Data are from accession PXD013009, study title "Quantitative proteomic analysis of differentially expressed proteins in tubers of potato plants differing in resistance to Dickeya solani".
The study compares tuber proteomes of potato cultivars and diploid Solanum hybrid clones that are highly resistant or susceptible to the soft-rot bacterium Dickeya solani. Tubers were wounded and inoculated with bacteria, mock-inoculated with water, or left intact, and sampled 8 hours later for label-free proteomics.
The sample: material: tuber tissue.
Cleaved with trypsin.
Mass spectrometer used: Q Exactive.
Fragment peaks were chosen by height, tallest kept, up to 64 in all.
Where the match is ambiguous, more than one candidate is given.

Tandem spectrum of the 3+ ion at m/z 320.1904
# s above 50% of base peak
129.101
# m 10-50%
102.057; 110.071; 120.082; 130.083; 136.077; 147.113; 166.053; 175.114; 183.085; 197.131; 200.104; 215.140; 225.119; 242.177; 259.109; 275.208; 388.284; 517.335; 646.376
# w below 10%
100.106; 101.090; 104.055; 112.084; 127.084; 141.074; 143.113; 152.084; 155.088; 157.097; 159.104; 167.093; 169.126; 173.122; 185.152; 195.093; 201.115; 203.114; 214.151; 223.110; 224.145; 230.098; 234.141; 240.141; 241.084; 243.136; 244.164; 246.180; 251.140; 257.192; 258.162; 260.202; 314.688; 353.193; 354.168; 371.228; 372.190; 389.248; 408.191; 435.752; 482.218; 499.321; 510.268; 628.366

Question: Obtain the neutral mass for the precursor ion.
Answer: 957.549 Da. Working: subtract the proton mass 1.00728 from the m/z, then multiply by 3.

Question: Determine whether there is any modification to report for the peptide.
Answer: No, there is none to report.

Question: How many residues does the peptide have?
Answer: 8 amino acid residues.

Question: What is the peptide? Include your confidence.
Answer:
1) AQLEELKK 98%

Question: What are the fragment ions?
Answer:
ion	m/z
y1-H2O	129.101
y1	147.113
b2	200.104
y2	275.208
y5-H2O 2+	314.688
y6-H2O 2+	371.228
y7-NH3 2+	435.752
y4-H2O	499.321
y4	517.335
y5-H2O	628.366
y5	646.376

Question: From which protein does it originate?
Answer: ATP synthase 24 kDa subunit, mitochondrial (KY290_023757, A0ABQ7V820), residues 203 to 210; the same sequence is also encoded elsewhere (other genes: 1).